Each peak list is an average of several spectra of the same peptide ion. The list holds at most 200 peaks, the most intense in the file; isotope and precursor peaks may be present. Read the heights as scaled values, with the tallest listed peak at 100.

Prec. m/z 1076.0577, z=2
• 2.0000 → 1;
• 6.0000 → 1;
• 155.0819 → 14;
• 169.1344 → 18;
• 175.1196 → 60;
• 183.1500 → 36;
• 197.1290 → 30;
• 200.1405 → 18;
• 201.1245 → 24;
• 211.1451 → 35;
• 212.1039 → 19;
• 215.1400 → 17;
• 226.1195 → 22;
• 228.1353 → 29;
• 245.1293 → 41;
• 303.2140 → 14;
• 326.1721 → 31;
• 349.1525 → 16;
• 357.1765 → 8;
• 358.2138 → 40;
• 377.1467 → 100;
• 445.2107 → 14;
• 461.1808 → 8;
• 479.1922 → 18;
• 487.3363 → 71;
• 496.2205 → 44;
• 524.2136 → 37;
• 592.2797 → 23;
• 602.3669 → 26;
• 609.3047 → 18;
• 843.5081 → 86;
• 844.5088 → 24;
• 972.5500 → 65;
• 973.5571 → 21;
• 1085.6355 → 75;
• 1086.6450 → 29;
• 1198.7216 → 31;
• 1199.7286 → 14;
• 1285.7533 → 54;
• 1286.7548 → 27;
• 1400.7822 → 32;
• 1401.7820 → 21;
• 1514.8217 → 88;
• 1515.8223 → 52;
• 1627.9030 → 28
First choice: FN(deam)NFINDSLLEGAIDALKR
Certainty: toss-up, 60%
Lower-ranked matches: FNN(deam)FINDSLLEGAIDALKR (toss-up, 40%)
From protein: 6,7-dimethyl-8-ribityllumazine synthase (ribE, P61714); Residues: 22-40; Organism: Escherichia coli
Explained peaks, assuming the first: 175.1196 (y1); 200.1405 (IN-CO internal); 201.1245 (SL internal); 228.1353 (IN internal); 303.2140 (y2); 349.1525 (a3); 357.1765 (GAID internal); 377.1467 (b3); 487.3363 (y4); 496.2205 (a4); 524.2136 (b4); 602.3669 (y5); 843.5081 (y8); 844.5088 (y8 13C); 972.5500 (y9); 973.5571 (y9 13C); 1085.6355 (y10); 1086.6450 (y10 13C); 1198.7216 (y11); 1199.7286 (y11 13C); 1285.7533 (y12); 1286.7548 (y12 13C); 1400.7822 (y13); 1401.7820 (y13 13C); 1514.8217 (y14); 1515.8223 (y14 13C); 1627.9030 (y15)

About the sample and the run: Organism of origin: Escherichia coli. The fragmentation method was HCD.